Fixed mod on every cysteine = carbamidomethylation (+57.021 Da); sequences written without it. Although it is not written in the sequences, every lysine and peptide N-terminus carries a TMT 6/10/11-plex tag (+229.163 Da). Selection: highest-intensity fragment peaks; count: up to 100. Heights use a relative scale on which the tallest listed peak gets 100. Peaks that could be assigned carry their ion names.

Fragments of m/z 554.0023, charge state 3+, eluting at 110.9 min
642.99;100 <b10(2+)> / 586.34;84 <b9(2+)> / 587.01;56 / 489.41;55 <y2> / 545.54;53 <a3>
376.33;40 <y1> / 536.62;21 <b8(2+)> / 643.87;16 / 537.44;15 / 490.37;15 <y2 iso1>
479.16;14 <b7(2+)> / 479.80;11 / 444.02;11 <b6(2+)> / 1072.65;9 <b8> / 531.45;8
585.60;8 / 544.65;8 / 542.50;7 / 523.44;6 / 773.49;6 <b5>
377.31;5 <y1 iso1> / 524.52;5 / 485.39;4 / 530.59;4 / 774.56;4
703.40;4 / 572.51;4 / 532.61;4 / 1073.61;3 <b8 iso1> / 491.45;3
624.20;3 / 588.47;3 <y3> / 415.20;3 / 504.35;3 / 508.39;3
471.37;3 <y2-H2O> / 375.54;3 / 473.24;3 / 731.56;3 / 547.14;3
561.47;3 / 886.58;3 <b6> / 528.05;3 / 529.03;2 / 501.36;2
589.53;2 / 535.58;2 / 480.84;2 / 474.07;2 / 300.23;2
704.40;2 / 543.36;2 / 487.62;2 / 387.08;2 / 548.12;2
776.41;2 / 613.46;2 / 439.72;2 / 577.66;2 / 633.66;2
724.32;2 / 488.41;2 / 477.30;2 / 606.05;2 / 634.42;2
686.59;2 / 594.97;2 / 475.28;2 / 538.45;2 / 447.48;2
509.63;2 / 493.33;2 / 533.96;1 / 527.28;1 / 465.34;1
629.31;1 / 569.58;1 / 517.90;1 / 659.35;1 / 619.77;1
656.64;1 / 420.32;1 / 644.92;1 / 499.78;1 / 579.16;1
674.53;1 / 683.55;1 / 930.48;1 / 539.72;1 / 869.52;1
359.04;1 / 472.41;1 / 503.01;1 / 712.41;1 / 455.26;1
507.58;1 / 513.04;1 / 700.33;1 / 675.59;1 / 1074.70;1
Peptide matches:
1. EVN[Deamidated]TVLADVIK (prob. 90%)
PTMs: deamidation on N3
Chemical formula: C69[13C]8H132N14[15N]2O23
Precursor mass error: -0.6 ppm
Intensity explained: 60%
Bonds covered: 6 of 10
Protein's organism: Homo sapiens
Measured neutral mass: 1658.985 Da

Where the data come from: The origin of the sample is Homo sapiens. Sample conditions: material: GFP-trap pulldown from cultured cells; treatment: GFP-trap pull-down; method: TMT 10plex, high-pH fractionated, SPS-MS3, Proteome Discoverer result file. Cleaved with trypsin. Fragmentation by CID. Fragment m/z values are accurate only to about 0.5.